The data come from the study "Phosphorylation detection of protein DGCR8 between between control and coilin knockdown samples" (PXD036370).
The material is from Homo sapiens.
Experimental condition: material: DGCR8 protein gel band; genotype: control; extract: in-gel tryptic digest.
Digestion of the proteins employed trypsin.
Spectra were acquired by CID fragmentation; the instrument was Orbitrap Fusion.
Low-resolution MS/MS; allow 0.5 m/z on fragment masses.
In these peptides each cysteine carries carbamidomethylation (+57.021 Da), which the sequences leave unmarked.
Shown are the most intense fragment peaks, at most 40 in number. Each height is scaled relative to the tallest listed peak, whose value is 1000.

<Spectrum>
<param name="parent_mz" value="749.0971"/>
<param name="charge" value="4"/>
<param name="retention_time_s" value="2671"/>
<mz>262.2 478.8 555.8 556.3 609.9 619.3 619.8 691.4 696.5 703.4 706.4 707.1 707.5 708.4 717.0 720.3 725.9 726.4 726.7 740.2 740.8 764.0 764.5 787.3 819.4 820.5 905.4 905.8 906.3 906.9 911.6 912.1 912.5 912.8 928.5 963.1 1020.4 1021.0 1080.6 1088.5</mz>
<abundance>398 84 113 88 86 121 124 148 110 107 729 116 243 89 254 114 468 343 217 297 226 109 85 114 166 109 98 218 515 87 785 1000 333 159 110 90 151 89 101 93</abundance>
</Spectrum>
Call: (pyro)-QTSEEKPKDSEELEYFNHISIEDSR
Posterior probability: 90%
Elemental formula: C128H193N33O50; Precursor error: +0.6 ppm; Matched intensity: 33%; Backbone bonds with an ion: 5 of 24; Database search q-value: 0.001; Species: Homo sapiens; Order taken from the database: Q1-N17, I21-D23, S24-R25
Peak assignments: 262.2 [y2]; 619.3 [y5]; 706.4 [y6]; 819.4 [y7]; 478.8 [y8++]; 1088.5 [b18++]; 725.9 [b18+++]; 911.6 [b23+++ or b8]; 820.5 [y7 isotope]